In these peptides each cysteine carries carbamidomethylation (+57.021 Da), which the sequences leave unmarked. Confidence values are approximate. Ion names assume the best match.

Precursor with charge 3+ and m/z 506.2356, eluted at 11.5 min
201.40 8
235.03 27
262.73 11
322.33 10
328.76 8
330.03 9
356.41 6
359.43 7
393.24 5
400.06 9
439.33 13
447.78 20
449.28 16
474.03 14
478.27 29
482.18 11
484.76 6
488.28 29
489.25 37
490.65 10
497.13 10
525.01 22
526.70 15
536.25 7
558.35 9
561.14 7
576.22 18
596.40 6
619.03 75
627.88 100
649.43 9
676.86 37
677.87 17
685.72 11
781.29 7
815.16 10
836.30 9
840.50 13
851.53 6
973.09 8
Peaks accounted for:
576.22 → y5+
627.88 → y10++
685.72 → b11++
330.03 → y6-H2O++
526.70 → b8-H2O++
235.03 → a2+
Proposed peptide: YVERYETEGNEK, confident
Formula: C65H97N17O25
Explained intensity: 26%
Cleavages seen: 3 of 11
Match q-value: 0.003
Protein match: Fe-S cluster assembly protein SufD (C8U37_1127, A0A2T5IIV9)
Location: 194-205
Protein's organism: Trichococcus patagoniensis
Measured neutral mass: 1515.685 Da
Stretches of unproven order: Y1-V2, E3-T7, E8-E11

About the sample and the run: Organism: Trichococcus patagoniensis. Recorded for this sample: strain: DSM 18806T; material: cells; treatment: growth at 30 °C; extract: French press lysate, in-gel tryptic digest; fraction: gel slice b. enzyme=trypsin. Fragmentation was carried out by CID, with LTQ Orbitrap as the instrument. Fragment masses are of low resolution, good to about 0.5 m/z.